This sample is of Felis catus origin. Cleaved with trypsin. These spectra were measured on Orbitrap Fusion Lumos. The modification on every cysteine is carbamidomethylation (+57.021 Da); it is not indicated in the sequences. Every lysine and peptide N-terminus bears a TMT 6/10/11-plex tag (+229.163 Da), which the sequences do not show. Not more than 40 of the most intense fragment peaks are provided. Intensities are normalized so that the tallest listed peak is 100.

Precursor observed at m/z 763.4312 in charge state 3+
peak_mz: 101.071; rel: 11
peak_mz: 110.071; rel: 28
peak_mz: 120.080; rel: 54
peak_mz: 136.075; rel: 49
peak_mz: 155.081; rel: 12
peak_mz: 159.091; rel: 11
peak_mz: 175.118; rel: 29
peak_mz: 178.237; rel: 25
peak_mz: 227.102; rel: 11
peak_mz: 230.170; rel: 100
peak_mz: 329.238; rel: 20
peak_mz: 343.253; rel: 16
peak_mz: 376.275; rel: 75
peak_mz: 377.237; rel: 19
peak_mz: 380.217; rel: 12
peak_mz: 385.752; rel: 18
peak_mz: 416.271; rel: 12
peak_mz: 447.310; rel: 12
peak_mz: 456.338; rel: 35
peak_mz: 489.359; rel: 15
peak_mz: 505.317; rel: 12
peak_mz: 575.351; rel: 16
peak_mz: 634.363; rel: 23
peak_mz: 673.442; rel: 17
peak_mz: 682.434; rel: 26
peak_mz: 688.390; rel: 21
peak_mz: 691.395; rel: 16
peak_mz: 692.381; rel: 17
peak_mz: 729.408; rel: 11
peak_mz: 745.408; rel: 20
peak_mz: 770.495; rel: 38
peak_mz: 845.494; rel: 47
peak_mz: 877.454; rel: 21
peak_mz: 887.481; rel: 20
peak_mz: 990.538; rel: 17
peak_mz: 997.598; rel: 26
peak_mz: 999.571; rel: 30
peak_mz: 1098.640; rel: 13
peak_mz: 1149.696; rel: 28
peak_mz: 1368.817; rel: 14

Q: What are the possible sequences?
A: LLPEYPGVLSDIQEEK
Estimated confidence: confident, 99%
Other contenders: none

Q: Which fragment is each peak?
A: 101.071: immonium Q | 136.075: immonium Y | 230.170: tag ion | 343.253: b_1 | 376.275: y_1 | 456.338: b_2 | 505.317: y_2 | 634.363: y_3 | 682.434: b_4 | 845.494: b_5 | 990.538: y_6 | 999.571: b_7 | 1098.640: b_8

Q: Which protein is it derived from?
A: Dihydrofolate reductase (DHFR, A0ABI7YZ00), residues 159 to 174.

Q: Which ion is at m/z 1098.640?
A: At m/z 1098.640: b_8, corresponding to the first 8 residues (LLPEYPGV), charge 1+.

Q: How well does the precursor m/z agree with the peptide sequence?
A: m/z calculated: 763.4312. Resulting error: 0.0 ppm.